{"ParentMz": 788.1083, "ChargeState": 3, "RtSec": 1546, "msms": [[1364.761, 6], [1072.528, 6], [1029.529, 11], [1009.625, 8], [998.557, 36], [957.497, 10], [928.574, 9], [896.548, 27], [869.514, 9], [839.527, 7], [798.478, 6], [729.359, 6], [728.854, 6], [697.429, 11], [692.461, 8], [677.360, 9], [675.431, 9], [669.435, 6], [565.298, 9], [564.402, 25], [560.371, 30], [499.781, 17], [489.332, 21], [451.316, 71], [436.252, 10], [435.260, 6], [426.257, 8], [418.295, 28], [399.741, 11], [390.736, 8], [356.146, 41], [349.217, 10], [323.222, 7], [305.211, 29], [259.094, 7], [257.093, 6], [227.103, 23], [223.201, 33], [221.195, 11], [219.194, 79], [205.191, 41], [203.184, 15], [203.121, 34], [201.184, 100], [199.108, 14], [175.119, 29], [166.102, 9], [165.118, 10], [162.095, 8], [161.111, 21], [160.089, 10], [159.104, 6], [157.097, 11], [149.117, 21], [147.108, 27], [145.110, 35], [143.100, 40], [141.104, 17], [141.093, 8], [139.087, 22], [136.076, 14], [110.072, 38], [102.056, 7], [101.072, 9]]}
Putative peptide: (itraq8)-LAAHTAEPEEIGFQIK(itraq8) 99%
Modified residues: an iTRAQ 8-plex tag on the N-terminus and an iTRAQ 8-plex tag on K16 | Formula: C93[13C]14H172N26[15N]2O31 | Calculated mass: 2361.3154 Da | Mass error: -5.2 ppm | Bonds covered: 13 of 15 | Source protein: Talin 2a (A0A3Q1FCU0) | Location: 1903-1918 | Neutral mass: 2361.303 Da | Order not fixed by the main ion series: P8-E10
Explained peaks:
451.316,y1
356.146,EPE internal
110.072,imm. H
998.557,b7
560.371,b3
305.211,intact tag
418.295,b1
896.548,y5
564.402,y2
489.332,b2
499.781,b7++
697.429,b4
399.741,b5++
349.217,b4++
869.514,b6
101.072,imm. Q
675.431,y3-NH3
1009.625,y6
692.461,y3
390.736,b5-H2O++
426.257,b6-H2O++
102.056,imm. E
839.527,y4
1364.761,y9
798.478,b5
669.435,a4
435.260,b6++

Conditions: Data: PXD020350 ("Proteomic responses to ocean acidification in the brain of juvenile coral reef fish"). Sample origin: Acanthochromis polyacanthus. The proteins underwent trypsin digestion. Instrument used: Q Exactive HF.